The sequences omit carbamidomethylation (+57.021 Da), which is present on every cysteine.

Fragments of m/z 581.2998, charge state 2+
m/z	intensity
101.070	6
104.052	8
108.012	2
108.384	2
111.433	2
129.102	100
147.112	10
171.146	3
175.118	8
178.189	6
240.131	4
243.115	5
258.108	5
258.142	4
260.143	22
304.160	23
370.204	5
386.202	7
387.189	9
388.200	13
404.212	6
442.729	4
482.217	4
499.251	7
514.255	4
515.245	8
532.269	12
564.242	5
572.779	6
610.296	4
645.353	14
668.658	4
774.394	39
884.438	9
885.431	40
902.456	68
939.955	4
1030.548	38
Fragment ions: immonium Q (101.07) | immonium M (104.05) | y1-H2O (129.10) | y1 (147.11) | b2-NH3 (243.12) | int QE (258.11) | y2-H2O (258.14) | b2 (260.14) | int IQQ (370.20) | y3-H2O (386.20) | y3-NH3 (387.19) | b3 (388.20) | y3 (404.21) | y7-H2O^2 (442.73) | int QEIQ (499.25) | y4-H2O (514.26) | y4-NH3 (515.25) | y4 (532.27) | p-NH3^2 (572.78) | y5 (645.35) | y6 (774.39) | y7-H2O (884.44) | y7-NH3 (885.43) | y7 (902.46) | y8 (1030.55)
Proposed peptides:
- MKQEIQQEK (99%)
Modified residues: none | Chemical formula: C48H84N14O17S | Monoisotopic mass: 1160.5860 Da | Precursor mass error: -0.8 ppm | Intensity explained: 86% | Measured neutral mass: 1160.585 Da | Order not shown by the fragments: Q7-E8

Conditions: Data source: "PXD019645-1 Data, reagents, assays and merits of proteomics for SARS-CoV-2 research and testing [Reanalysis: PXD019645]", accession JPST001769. Protease for the digest: trypsin. The experiment used Orbitrap Fusion Lumos as its mass spectrometer.